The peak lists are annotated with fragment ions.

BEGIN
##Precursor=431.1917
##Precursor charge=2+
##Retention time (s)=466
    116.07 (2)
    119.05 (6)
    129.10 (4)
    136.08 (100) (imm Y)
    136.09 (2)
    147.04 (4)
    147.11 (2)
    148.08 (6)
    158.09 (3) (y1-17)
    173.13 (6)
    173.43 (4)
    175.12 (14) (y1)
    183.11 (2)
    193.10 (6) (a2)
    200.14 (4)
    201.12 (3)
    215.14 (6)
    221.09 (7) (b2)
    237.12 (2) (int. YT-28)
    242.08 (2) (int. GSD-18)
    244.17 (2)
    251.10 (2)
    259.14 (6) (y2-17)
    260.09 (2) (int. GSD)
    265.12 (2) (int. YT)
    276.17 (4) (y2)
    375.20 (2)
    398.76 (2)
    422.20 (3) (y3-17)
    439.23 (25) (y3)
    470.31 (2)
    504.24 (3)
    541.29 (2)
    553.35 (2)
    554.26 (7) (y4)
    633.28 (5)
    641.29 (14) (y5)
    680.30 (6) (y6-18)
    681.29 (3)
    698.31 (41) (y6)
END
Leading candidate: YGSDYTR
P(correct): 0.99
Theoretical neutral mass: 860.3664 Da | Mass error: +2.8 ppm | Bonds covered: 6 of 6 | Neutral mass: 860.369 Da

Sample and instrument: The biological material was derived from Arabidopsis thaliana. Anti-FLAG affinity purification of Pol V from T87 cells, anion exchange, filter-aided urea/IAA processing, trypsin digestion; C18 nanoLC 60 min gradient, Q Exactive data-dependent top 10 HCD. Conditions of this sample: strain: T87 cell line; material: cultured cells; genotype: stably expressing 3xFLAG-10xHis-NRPE1 and GFP; extract: anti-FLAG affinity purified Pol V complex; medium: JPL3 medium. Protease for the digest: trypsin. Data were collected with HCD fragmentation on Q Exactive.